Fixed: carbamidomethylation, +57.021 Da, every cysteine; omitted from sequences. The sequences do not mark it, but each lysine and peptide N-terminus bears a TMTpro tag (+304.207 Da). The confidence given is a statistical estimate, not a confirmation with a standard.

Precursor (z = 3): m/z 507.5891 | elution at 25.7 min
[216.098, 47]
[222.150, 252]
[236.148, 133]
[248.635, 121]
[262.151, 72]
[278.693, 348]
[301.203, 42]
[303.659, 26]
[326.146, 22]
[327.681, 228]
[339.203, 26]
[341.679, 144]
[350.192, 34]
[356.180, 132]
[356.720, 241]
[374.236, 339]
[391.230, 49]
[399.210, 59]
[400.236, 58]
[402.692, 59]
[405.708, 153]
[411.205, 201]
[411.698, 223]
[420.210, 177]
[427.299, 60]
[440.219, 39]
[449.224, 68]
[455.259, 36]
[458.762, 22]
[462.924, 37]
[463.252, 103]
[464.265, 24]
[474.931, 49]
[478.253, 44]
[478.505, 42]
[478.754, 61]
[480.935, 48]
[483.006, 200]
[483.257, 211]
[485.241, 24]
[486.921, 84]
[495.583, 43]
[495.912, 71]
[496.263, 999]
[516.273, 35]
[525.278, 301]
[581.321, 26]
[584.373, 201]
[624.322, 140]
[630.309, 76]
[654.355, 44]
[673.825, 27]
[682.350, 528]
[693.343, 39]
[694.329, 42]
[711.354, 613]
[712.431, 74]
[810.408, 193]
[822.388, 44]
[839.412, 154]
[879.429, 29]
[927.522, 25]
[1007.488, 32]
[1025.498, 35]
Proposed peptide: S[+79.9663]PLQSQPHSR - 99%
Chemical formula: C55[13C]7H103N18[15N]2O22P
Mass error: -0.9 ppm
Explained intensity: 60%
Cleavages seen: 8 of 9
From protein: Ena/VASP-like protein (Evl, P70429)
Location: 352-361
Species: Mus musculus
Measured neutral mass: 1519.745 Da
Assignments: {"216.098": "int. QS", "248.635": "y4²⁺", "262.151": "y2", "303.659": "y5-H2O²⁺", "339.203": "int. PLQ", "356.180": "y6²⁺", "399.210": "y3", "411.205": "y7-H2O²⁺", "411.698": "y7-NH3²⁺", "420.210": "y7²⁺", "474.931": "precursor-H3PO4³⁺", "478.253": "y4-H2O", "496.263": "y4", "516.273": "y9-H2O²⁺", "525.278": "y9²⁺", "581.321": "b8-H3PO4²⁺", "584.373": "b3-H3PO4", "624.322": "y5", "630.309": "b8²⁺", "654.355": "a3", "673.825": "b9²⁺", "682.350": "b3", "693.343": "y6-H2O", "694.329": "y6-NH3", "711.354": "y6", "712.431": "b4-H3PO4", "810.408": "b4", "822.388": "y7-NH3", "839.412": "y7", "879.429": "b5-H2O", "927.522": "b6-H3PO4", "1007.488": "b6-H2O", "1025.498": "b6"}

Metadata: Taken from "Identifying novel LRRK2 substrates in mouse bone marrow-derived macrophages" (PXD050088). Sampled organism(s): Mus musculus. Conditions of this sample: material: bone marrow-derived macrophages. The peptides come from proteins digested with trypsin. Instrument = Orbitrap Eclipse; fragmentation = CID.